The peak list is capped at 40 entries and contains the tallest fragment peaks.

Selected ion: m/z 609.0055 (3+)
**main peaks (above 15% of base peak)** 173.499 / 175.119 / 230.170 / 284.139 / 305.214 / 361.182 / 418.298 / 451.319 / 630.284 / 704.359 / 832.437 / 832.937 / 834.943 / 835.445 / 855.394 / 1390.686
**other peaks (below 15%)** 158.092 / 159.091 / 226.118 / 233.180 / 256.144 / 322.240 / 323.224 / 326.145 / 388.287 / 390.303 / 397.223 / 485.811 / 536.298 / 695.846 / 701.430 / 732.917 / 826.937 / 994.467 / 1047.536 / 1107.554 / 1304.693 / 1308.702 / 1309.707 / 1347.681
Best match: [+304.2071]-LPWIRPQPGDGER - confident, 99%
Calculated mass: 1823.9967 Da | Bond coverage: 6 of 12 | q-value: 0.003 | Measured neutral mass: 1823.995 Da | Order taken from the database: P2-W3, I4-R5, P6-Q7, P8-D10, G11-E12
Matched peaks: y1-NH3 158.092, imm. W 159.091, y1 175.119, int PQ 226.118, int PW-CO 256.144, int PW 284.139, whole tag 305.214, y3 361.182, a1 390.303, int PWI 397.223, b1 418.298, b5++ 485.811, y6 630.284, y12-NH3++ 695.846, b3 701.430, y12++ 704.359, b10++ 732.917, y8 855.394, y9-NH3 994.467, y10-NH3 1107.554, y12-NH3 1390.686

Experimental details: The sample originates from Rattus norvegicus. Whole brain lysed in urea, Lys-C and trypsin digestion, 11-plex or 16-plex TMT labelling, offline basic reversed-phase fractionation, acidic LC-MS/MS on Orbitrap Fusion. Conditions of this sample: material: whole brain. Digestion was done with trypsin. MS/MS on Orbitrap Fusion, fragmentation by HCD.